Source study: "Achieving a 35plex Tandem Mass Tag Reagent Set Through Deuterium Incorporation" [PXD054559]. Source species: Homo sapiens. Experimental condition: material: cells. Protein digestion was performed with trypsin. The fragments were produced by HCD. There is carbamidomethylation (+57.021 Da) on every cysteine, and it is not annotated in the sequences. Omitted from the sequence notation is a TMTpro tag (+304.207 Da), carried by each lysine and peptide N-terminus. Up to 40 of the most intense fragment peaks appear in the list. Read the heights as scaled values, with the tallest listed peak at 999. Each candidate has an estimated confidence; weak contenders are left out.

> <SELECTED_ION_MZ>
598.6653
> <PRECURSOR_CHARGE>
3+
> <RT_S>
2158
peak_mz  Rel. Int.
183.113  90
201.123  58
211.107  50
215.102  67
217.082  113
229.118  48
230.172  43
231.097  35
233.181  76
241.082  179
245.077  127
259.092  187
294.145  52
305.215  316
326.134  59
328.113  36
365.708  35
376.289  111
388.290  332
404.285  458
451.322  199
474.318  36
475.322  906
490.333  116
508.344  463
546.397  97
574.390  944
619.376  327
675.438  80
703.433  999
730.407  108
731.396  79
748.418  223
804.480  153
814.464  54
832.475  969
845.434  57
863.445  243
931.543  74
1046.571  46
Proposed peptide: VAVEEVDEE[Dehydrated]GK (prob. 70%) / VAVEEVDE[Dehydrated]EGK (prob. 20%)
Annotated peaks, assuming the first:
* 201.123 = int. VE-CO
* 211.107 = int. VE-H2O
* 215.102 = int. VD
* 217.082 = int. DE-CO
* 229.118 = int. VE
* 231.097 = int. EE-CO
* 241.082 = int. EE[Dehydrated]
* 245.077 = int. DE
* 259.092 = int. EE
* 305.215 = intact tag
* 365.708 = y4-H2O++
* 376.289 = a1+
* 404.285 = b1+
* 451.322 = y1+
* 475.322 = b2+
* 490.333 = y2-H2O+
* 508.344 = y2+
* 546.397 = a3+
* 574.390 = b3+
* 619.376 = y3+
* 675.438 = a4+
* 703.433 = b4+
* 730.407 = y4-H2O+
* 731.396 = y4-NH3+
* 748.418 = y4+
* 804.480 = a5+
* 814.464 = b5-H2O+
* 832.475 = b5+
* 845.434 = y5-H2O+
* 863.445 = y5+
* 931.543 = b6+
* 1046.571 = b7+